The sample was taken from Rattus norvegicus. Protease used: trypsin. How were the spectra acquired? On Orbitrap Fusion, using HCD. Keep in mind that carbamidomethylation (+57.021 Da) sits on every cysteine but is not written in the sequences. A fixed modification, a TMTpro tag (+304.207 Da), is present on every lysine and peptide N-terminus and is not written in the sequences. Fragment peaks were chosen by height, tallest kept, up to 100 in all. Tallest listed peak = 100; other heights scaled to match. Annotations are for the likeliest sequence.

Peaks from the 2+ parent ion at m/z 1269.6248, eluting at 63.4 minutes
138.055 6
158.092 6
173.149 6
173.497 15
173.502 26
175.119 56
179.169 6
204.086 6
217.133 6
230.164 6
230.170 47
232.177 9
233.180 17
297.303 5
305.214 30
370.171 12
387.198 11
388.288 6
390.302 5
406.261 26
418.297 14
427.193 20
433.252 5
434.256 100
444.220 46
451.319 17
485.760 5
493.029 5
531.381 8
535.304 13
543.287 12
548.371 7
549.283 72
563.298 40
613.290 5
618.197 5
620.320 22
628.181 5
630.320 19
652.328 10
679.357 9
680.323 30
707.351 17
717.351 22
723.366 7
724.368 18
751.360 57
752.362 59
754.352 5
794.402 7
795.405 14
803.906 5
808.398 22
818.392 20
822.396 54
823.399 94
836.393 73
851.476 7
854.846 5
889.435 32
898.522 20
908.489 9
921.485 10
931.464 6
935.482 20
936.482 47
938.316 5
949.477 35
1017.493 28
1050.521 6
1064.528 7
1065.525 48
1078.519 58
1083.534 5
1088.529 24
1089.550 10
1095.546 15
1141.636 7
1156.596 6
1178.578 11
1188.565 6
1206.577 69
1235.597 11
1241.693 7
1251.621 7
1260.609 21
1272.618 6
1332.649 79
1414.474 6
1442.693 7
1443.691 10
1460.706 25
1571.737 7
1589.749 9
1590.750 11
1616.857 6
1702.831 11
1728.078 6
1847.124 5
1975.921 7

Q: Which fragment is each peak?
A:
- 175.119: y1 +R
- 387.198: y3 +PD
- 444.220: y4 +G
- 543.287: y5 +V
- 630.320: y6 +S
- 717.351: y7 +S
- 818.392: y8 +T
- 889.435: y9 +A
- 1017.493: y10 +Q
- 1088.529: y11 +A
- 1235.597: y12 +F
- 1332.649: y13 +P
- 1460.706: y14 +Q
- 1589.749: y15 +E
- 1702.831: y16 +L
- 1975.921: y19 +GSE
- 434.256: b1 +E
- 563.298: b2 +E
- 620.320: b3 +G
- 707.351: b4 +S
- 836.393: b5 +E
- 949.477: b6 +L
- 1078.519: b7 +E
- 1206.577: b8 +Q
- 158.092: y1-NH3
- 370.171: y3-NH3
- 427.193: y4-NH3
- 613.290: y6-NH3
- 1442.693: y14-H2O
- 1443.691: y14-NH3
- 1571.737: y15-H2O
- 931.464: b6-H2O
- 1188.565: b8-H2O
- 406.261: a1
- 535.304: a2
- 679.357: a4
- 808.398: a5
- 921.485: a6
- 1050.521: a7
- 1178.578: a8
- 1260.609: p-H2O^2
- 305.214: whole tag
- 1590.750: y15 isotope

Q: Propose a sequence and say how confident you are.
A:
* EEGSELEQPFAQATSSVGPDR: very likely, 90%

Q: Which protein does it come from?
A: Scaffold attachment factor B1 (Safb, O88453), residues 231 to 251; the same sequence is also encoded elsewhere (other genes: 1).

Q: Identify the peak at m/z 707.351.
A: The ion observed at m/z 707.351 is b4. It represents the first 4 residues (EEGS), charge 1+.

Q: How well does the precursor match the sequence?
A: The calculated m/z equals 1269.6176; accordingly, the error equals +5.7 ppm.